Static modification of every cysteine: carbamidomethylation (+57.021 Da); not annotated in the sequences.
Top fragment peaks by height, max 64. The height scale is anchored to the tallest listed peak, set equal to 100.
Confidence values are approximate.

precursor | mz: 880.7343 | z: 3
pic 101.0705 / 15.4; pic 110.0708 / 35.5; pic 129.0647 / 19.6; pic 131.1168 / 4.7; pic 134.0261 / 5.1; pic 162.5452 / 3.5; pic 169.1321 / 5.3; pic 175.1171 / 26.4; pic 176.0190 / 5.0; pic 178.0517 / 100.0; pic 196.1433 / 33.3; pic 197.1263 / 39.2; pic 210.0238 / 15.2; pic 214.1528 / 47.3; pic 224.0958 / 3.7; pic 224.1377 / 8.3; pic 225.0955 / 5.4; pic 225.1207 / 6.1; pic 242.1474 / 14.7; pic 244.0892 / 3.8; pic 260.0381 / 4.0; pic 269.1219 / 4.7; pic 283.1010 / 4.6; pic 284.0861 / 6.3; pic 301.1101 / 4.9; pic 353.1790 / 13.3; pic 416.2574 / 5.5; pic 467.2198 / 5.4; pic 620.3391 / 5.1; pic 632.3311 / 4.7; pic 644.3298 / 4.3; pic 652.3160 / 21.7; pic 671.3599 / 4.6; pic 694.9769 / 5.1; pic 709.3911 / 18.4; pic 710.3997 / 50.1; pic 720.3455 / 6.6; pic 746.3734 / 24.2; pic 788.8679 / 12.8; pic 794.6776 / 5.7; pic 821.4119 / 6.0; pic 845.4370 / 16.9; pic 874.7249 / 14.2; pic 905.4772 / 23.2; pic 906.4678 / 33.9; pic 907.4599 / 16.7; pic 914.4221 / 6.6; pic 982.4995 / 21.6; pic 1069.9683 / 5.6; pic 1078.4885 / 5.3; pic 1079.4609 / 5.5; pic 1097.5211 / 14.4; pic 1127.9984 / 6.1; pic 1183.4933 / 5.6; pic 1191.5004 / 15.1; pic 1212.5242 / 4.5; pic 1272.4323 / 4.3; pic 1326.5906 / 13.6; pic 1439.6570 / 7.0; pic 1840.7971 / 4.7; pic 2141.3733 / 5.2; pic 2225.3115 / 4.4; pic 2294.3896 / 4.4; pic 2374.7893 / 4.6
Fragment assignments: 101.0705 a1 | 110.0708 immonium H | 175.1171 y1 | 214.1528 a2 | 224.1377 b2-H2O | 225.1207 b2-NH3 | 242.1474 b2 | 244.0892 DGA internal | 301.1101 QDG internal | 353.1790 b3-NH3 | 416.2574 y3 | 467.2198 b4-H2O | 632.3311 y5 | 720.3455 y12(2+) | 746.3734 y6 | 788.8679 y13(2+) | 845.4370 y7 | 874.7249 p-H2O(3+) | 982.4995 y8 | 1069.9683 y19-NH3(2+) | 1078.4885 y19(2+) | 1097.5211 y9 | 1183.4933 b11-H2O | 1191.5004 y21-NH3(2+) | 1326.5906 y11
Proposed peptide: QIQDGASNYSHINDDHVNSEIQR
Chance of being right: 99%
Precursor mass error: -5.7 ppm; Matched intensity: 40%; Bond coverage: 12 of 22; Organism: Streptomyces coelicolor

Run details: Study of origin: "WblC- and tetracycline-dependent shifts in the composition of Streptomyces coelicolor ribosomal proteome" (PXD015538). Derived from Streptomyces coelicolor A3(2). Protein cleavage by trypsin. Instrument: Q Exactive; fragmentation: HCD.